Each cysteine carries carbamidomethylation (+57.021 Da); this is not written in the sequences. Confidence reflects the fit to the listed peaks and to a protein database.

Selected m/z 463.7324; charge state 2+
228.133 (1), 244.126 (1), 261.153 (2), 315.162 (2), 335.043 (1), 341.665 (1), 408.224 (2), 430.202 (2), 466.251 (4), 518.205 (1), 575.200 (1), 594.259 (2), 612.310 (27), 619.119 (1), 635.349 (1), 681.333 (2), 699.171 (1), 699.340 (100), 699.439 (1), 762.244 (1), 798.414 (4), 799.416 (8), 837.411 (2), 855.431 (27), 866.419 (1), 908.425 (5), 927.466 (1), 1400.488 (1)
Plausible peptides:
1. AGVSFGFGGK, probability 99%
Formula: C43H63N11O12; Monoisotopic mass: 925.4658 Da; Precursor mass error: -16.7 ppm; Matched intensity: 83%; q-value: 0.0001; Protein's organism: Periconia digitata; Order not fixed by the main ion series: F5-G6, G8-K10
Peaks accounted for: 261.153 -> y3+, 408.224 -> y4+, 612.310 -> y6+, 699.340 -> y7+, 798.414 -> y8+, 855.431 -> y9+, 228.133 -> b3+, 315.162 -> b4+, 244.126 -> y3-NH3+, 681.333 -> y7-H2O+, 341.665 -> y7-NH3++, 837.411 -> y9-H2O+

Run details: Organism(s): Periconia digitata. Sample details: strain: Y3 (CNCM I-4278); material: mycelium. The digestion used trypsin. Spectrometer: timsTOF Pro.